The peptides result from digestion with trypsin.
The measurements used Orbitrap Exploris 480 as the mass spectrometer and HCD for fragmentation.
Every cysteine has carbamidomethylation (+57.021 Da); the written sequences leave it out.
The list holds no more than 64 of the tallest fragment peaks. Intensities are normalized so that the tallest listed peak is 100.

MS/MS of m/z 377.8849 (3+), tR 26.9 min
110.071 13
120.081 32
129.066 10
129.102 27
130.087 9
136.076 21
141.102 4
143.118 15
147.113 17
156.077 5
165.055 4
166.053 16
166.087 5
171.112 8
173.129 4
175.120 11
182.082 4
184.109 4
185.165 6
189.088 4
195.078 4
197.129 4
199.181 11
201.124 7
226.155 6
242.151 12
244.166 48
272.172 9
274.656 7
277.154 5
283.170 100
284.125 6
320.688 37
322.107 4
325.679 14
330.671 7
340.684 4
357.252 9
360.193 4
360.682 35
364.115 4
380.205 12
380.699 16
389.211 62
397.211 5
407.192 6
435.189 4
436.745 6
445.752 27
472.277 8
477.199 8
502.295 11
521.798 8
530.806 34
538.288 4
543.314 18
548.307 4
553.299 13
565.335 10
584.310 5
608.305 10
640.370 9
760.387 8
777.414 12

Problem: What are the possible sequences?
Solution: AGLLPDHRPR
Est. probability: 99%

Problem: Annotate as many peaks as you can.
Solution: y1 +R = 175.120, y2 +P = 272.172, y4 +HR = 565.335, y4++ = 283.170, y5++ +D = 340.684, y6 +P = 777.414, y6++ = 389.211, y7++ +L = 445.752, y8++ +L = 502.295, y9++ +G = 530.806, b2 +AG = 129.066, b3 +L = 242.151, y4-NH3 = 548.307, y4-NH3++ = 274.656, y6-NH3 = 760.387, y6-H2O++ = 380.205, y6-NH3++ = 380.699, y7-H2O++ = 436.745, y9-H2O++ = 521.798, int(GL-CO) = 143.118, int(GL) = 171.112, immonium H = 110.071

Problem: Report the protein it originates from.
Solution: Large ribosomal subunit protein mL66 (mrps18a, Q5TYW5), residues 137 to 146.

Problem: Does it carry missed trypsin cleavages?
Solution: No missed cleavages.